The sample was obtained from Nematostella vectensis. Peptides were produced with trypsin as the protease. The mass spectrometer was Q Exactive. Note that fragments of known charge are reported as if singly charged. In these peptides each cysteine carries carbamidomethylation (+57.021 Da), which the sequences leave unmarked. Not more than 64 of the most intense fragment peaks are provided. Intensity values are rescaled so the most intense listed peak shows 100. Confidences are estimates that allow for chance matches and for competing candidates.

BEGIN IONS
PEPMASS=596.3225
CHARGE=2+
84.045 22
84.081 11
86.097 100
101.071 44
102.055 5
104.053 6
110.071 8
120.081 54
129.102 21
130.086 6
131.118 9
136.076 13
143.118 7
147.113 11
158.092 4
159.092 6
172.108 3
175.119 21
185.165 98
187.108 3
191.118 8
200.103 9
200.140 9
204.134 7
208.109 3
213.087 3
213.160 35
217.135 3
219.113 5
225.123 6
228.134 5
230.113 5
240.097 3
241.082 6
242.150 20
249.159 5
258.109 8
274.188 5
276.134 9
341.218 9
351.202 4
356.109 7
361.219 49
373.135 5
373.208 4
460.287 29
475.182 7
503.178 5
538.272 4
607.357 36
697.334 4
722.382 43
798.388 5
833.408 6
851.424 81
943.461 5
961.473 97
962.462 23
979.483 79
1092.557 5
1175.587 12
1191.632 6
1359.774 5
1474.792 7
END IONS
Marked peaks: 86.097 (immonium L/I); 185.165 (a2); 961.473 (y8-H2O); 851.424 (y7); 979.483 (y8); 120.081 (immonium F); 361.219 (y3); 101.071 (immonium Q); 722.382 (y6); 607.357 (y5); 213.160 (b2); 460.287 (y4); 962.462 (y8-NH3); 84.045 (immonium E-H2O); 175.119 (y1); 242.150 (int LQ); 341.218 (b3); 258.109 (int QE); 1191.632 (prec); 833.408 (y7-H2O); 274.188 (y2); 230.113 (int QE-CO); 373.135 (int QED); 1092.557 (y9); 102.055 (immonium E); 538.272 (y9-NH3++); 158.092 (y1-NH3); 187.108 (int VS); 240.097 (int QE-H2O)
Candidate: VLQEDFVSVR
Assignment confidence: 0.99
Theoretical neutral mass: 1190.6295 Da | Error: +0.8 ppm | Intensity explained: 79% | Cleavages seen: 9 of 9 | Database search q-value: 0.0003 | Source protein: Mini-chromosome maintenance complex-binding protein (NEMVEDRAFT_v1g160748, A7RN02) | Position in protein: 563-572 | Observed mass: 1190.630 Da | Order not shown by the fragments: none